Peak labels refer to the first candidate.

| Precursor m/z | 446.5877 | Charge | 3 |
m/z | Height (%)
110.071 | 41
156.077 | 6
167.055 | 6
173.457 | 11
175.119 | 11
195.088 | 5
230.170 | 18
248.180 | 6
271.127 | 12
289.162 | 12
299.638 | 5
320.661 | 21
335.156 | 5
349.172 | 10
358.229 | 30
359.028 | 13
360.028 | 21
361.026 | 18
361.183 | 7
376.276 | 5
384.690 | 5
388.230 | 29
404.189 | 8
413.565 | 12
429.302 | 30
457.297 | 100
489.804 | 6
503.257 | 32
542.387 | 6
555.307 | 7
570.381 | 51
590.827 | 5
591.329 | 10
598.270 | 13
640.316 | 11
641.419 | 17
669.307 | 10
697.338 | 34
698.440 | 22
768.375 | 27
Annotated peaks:
388.230  y3
503.257  y4
640.316  y5
320.661  y5++
697.338  y6
349.172  y6++
768.375  y7
384.690  y7++
358.229  b2
457.297  b3
570.381  b4
641.419  b5
698.440  b6
429.302  a3
542.387  a4
195.088  int(GH)
110.071  imm(H)
230.170  cleaved tag
Assignment: (+229.16)-AGVLAGHDNRV (99%)
Modifications: a TMT 6/10/11-plex tag on the N-terminus | Theoretical neutral mass: 1336.7414 Da | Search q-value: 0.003 | Measured neutral mass: 1336.741 Da | Stretches of unproven order: A1-G2, N9-V11

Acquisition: Origin (species): Homo sapiens. The sample: material: sperm from semen; clinical group: normal. The digesting enzyme was trypsin. Instrument used: Orbitrap Fusion. Fragmentation used: HCD.